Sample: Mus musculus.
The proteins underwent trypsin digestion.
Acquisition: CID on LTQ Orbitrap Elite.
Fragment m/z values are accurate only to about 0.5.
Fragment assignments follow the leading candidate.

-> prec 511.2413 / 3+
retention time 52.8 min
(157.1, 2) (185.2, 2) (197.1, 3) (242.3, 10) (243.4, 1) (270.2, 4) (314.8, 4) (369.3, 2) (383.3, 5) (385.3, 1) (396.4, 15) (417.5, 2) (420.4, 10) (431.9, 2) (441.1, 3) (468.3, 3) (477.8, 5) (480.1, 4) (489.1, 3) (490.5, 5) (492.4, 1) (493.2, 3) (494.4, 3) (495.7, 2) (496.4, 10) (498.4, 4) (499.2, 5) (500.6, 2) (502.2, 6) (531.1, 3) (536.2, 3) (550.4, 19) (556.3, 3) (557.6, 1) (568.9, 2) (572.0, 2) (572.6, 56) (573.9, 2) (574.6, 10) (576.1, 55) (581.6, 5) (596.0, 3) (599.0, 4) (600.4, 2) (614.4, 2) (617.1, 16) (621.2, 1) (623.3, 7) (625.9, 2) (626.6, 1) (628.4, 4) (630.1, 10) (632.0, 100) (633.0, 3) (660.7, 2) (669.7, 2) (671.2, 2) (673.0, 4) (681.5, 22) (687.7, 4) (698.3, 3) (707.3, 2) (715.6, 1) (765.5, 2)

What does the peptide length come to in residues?
12 residues.

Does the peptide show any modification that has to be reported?
Yes. To be listed: carbamidomethylation on the N-terminus.

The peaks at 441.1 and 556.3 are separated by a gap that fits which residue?
The residue matching the gap of 115.2 is aspartate (D), residue mass 115.0.

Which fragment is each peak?
441.1 [y_3 +YMK] | 556.3 [y_4 +D] | 574.6 [y_9²⁺] | 632.0 [y_10²⁺ +D] | 681.5 [y_11²⁺ +V] | 270.2 [b_2 +[Carbamidomethyl]-LV] | 600.4 [b_5 +DSK] | 242.3 [a_2]

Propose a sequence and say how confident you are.
[Carbamidomethyl]-LVDSKNFDDYMK, 85%

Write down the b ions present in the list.
b2 and b5.

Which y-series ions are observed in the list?
y3, y4, y9, y10 and y11.

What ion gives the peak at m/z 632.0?
The peak at m/z 632.0 comes from y_10²⁺, that is, the last 10 residues (DSKNFDDYMK), charge 2+.